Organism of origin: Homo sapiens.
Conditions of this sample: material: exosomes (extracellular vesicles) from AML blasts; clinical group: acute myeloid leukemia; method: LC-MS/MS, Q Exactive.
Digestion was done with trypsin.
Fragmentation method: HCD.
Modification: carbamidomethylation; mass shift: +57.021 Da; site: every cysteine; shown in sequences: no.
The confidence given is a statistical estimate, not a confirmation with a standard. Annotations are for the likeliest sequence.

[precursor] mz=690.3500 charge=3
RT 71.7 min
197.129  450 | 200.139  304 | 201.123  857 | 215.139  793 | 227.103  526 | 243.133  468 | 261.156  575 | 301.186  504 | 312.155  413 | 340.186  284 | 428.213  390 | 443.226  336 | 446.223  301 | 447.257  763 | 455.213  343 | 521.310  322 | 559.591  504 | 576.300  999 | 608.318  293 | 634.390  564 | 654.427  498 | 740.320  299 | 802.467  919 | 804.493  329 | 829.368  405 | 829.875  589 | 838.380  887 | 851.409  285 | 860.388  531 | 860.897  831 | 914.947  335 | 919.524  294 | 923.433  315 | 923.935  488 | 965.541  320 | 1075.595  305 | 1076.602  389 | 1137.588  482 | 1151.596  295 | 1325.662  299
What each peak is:
| m/z | ion |
|---|---|
| 201.123 | b2 |
| 261.156 | y2 |
| 428.213 | b5-H2O |
| 446.223 | b5 |
| 447.257 | y4 |
| 576.300 | y5 |
| 802.467 | y7 |
| 965.541 | y8 |
| 1137.588 | y10 |
| 1325.662 | y12 |
Interpretation: SLSSAINASTGN(+0.98)YLLESVNK
Chance of being right: 90%
Could also be: n/a
PTMs: deamidation on N12
Calculated monoisotopic mass: 2068.0324 Da
Backbone bonds with an ion: 9 of 19
Source protein: Plasminogen activator inhibitor 2 (SERPINB2, P05120)
Position in protein: 109-128
Species: Homo sapiens